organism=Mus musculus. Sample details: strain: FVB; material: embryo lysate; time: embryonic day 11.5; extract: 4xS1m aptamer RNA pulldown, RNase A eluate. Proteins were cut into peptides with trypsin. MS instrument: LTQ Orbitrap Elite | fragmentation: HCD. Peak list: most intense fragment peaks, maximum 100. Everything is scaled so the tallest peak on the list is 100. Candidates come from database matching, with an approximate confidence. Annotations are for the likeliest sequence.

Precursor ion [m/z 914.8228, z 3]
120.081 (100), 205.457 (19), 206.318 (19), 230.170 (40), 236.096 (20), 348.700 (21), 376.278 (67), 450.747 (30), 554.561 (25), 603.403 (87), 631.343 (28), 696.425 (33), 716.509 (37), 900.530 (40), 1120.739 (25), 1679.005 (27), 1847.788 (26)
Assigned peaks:
| m/z | ion |
|---|---|
| 120.081 | imm(F) |
| 230.170 | tag ion |
| 348.700 | b4^2 |
| 376.278 | y1 |
| 450.747 | b6^2 |
| 603.403 | y4 |
| 631.343 | b9^2 |
| 716.509 | y5 |
Best match: (tmt)-LHDTFGFVDEDVFFQLGAVK(tmt)
ID confidence: 0.90
Other candidates: none found
Modifications: a TMT 6/10/11-plex tag on the N-terminus and a TMT 6/10/11-plex tag on K20
Molecular formula: C124[13C]8H194N26[15N]2O35
Calculated mass: 2741.4470 Da
Precursor mass error: -0.2 ppm
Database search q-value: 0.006
Protein: Cell division cycle and apoptosis regulator protein 1 (Ccar1, Q8CH18)
Position in protein: 154-173
Taxon: Mus musculus
Measured neutral mass: 2741.447 Da
Order not fixed by the main ion series: L1-T4, F5-G6, F7-D9, E10-Q15, G17-V19